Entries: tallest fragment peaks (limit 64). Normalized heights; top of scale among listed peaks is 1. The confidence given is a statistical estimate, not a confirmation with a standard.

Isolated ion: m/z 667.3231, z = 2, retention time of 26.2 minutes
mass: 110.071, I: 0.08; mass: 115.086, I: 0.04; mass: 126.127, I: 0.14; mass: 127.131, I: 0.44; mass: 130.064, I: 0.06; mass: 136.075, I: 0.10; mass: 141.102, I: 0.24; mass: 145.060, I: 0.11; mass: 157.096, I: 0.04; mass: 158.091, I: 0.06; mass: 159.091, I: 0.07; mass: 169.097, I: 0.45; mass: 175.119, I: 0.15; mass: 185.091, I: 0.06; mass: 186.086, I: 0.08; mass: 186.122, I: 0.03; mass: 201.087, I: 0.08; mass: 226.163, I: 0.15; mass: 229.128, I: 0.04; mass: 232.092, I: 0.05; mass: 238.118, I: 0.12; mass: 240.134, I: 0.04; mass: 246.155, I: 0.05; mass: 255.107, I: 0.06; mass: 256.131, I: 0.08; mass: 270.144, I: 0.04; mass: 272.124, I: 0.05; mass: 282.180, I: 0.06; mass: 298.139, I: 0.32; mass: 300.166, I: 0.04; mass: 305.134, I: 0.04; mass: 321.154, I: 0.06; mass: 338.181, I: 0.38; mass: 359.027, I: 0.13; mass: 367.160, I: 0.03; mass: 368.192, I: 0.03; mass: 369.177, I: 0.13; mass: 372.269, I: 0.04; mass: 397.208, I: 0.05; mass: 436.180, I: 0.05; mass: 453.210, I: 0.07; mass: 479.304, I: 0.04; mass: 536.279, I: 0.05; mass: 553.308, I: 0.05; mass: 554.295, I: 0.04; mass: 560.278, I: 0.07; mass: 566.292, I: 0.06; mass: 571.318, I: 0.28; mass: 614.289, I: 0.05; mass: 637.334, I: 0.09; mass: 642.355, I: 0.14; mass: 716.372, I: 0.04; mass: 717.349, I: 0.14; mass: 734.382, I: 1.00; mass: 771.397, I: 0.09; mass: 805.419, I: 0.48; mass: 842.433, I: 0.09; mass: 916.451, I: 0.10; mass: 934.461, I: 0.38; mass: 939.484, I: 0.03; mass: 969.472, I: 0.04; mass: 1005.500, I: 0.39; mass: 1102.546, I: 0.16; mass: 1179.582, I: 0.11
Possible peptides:
1) SGSPAEAPAIDRY 0.99
Modifications: none
Formula: C57H88N16O21
Calculated mass: 1332.6310 Da
Precursor error: +0.5 ppm
Explained intensity: 66%
Backbone bonds with an ion: 10 of 12
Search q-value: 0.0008
Protein match: Glutamate ABC transporter substrate-binding protein (KCV87_13210, A0AA45R6D3)
Protein positions: 283-295
Order taken from the database: S1-G2, R12-Y13
Assigned peaks:
136.075  imm(Y)
141.102  PA-CO internal
145.060  b2
157.096  SP-CO internal
169.097  PA internal
185.091  SP internal
201.087  AE internal
232.092  b3
238.118  SPA-H2O internal
240.134  APA internal
256.131  SPA internal
272.124  AEA internal
282.180  PAI internal
298.139  PAE internal
321.154  y2-NH3
338.181  y2
369.177  PAEA internal
397.208  PAID internal
436.180  y3-NH3
453.210  y3
553.308  PAIDR internal
566.292  y4
637.334  y5
716.372  y6-H2O
717.349  y6-NH3
734.382  y6
805.419  y7
916.451  y8-H2O
934.461  y8
1005.500  y9
1102.546  y10

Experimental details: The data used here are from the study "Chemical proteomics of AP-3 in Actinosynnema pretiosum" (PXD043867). The material is from Actinosynnema pretiosum. The study asks which proteins of the ansamitocin P-3 (AP-3) producer Actinosynnema pretiosum bind its own product. Cell lysates were photo-crosslinked with an AP-3-derived diazirine-alkyne probe (QG-YNE) or a control probe lacking AP-3 (dead-YNE), enriched on streptavidin, and compared by TMT 2-plex in three assays with different UV exposure times. Sample conditions: strain: ATCC 31280; material: mycelium cell lysate; genotype: wild type; extract: photoaffinity probe pull-down, streptavidin enrichment; tmt mix: dead-YNE control probe (126) and QG-YNE AP-3 probe (127). Proteolysis: trypsin. Peptides were fragmented with HCD and the spectra were recorded on Orbitrap Fusion Lumos.